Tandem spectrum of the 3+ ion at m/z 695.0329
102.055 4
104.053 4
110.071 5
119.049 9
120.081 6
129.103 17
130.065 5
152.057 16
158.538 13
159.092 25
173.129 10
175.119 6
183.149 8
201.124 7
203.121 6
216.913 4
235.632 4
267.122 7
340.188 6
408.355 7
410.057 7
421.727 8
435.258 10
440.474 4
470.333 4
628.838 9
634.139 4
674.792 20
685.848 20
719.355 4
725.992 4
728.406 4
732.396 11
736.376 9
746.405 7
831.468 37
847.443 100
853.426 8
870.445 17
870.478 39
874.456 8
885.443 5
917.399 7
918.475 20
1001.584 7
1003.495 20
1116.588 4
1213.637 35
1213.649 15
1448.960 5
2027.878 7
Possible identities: {"EGKLAANWPLEQDELLTR": "good"}
Modified residues: none; Chemical formula: C92H147N25O30; Calculated monoisotopic mass: 2082.0746 Da; Share of listed intensity explained: 23%; Bonds covered: 6 of 17; From protein: Chaperone protein YcdY (ycdY, P75915); Position in protein: 33-50
Peak identities: a1 at 102.055, immonium W at 159.092, y1 at 175.119, int. PLE at 340.188, y6 at 746.405, b8-NH3 at 853.426, b8 at 870.445, y7 at 874.456, y8 at 1003.495, y9 at 1116.588, y10 at 1213.637

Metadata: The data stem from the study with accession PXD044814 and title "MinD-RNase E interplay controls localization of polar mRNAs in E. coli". This one is from Escherichia coli. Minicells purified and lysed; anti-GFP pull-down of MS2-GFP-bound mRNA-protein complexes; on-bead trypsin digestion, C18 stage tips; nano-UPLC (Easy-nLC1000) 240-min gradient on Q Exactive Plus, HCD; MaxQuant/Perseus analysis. Sample details: strain: chi1488 (minicell-producing); material: minicells (cell poles); extract: anti-GFP pull-down of MS2-GFP-bound RNA, on-bead tryptic digest. The digest was prepared with trypsin. Instrument = Q Exactive Plus. Fragment m/z values are singly charged equivalents where a charge could be assigned, and as recorded otherwise.